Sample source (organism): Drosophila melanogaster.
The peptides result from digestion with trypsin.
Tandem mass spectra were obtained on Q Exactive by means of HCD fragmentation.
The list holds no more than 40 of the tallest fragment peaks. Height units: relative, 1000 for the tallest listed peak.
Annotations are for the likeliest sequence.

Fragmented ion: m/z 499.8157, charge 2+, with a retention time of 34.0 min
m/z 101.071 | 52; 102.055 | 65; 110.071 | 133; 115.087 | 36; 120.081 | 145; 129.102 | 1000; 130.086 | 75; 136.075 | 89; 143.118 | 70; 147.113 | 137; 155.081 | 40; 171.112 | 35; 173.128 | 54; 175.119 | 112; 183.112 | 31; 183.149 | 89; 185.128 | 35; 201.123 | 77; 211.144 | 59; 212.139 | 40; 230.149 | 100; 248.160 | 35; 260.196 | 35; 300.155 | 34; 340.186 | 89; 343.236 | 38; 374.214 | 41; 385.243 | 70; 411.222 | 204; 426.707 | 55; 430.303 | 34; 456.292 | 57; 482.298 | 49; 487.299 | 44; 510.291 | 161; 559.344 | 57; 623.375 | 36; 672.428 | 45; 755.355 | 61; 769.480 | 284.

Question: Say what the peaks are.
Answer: 147.113 y(1) +K; 260.196 y(2) +I; 430.303 y(4) +AV; 559.344 y(5) +E; 672.428 y(6) +I; 769.480 y(7) +P; 385.243 y(7)^2+; 230.149 b(2) +TK; 129.102 y(1)-H2O; 130.086 y(1)-NH3; 212.139 b(2)-H2O; 300.155 int. EAV; 340.186 int. PIE; 411.222 int. PIEA; 510.291 int. PIEAV; 623.375 int. PIEAVI; 102.055 E immonium

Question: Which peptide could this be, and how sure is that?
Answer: TKPIEAVIK
P(correct): 99%